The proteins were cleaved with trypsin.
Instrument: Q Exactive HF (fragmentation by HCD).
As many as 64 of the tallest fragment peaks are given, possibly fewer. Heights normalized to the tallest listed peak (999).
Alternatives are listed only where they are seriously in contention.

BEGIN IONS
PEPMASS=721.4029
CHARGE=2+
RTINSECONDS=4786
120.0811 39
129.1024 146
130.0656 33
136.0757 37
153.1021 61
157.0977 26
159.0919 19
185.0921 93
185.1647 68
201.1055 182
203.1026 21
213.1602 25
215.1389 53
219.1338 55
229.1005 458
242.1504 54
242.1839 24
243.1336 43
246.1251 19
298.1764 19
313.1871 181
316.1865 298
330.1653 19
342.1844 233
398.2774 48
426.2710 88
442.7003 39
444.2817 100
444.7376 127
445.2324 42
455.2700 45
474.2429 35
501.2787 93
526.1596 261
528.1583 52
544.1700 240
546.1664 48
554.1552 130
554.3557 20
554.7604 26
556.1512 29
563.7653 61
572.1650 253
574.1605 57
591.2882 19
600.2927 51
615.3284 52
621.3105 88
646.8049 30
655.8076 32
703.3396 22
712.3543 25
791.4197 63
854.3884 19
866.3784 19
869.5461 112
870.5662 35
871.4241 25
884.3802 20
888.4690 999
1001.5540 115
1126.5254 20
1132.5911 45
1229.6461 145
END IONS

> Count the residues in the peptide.
13 amino acid residues.

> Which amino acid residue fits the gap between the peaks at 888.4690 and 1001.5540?
A gap of 113.0850 fits leucine or isoleucine (L/I), residue mass 113.0841.

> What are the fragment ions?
[(474.2429, "y4"), (621.3105, "y5"), (791.4197, "y7"), (888.4690, "y8"), (444.7376, "y8^2"), (1001.5540, "y9"), (501.2787, "y9^2"), (1132.5911, "y10"), (1229.6461, "y11"), (615.3284, "y11^2"), (213.1602, "b2"), (185.1647, "a2"), (342.1844, "int(PML)"), (120.0811, "immonium F")]

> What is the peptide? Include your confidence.
LVPMLPGIFGQNR
Estimated probability: 99%

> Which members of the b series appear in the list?
b2.

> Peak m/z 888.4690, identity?
The ion at m/z 888.4690 is y8, corresponding to the last 8 residues (PGIFGQNR), charge 1+.

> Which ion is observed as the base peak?
Ion: y8. m/z: 888.4690. Corresponds to the last 8 residues (PGIFGQNR), charge 1+.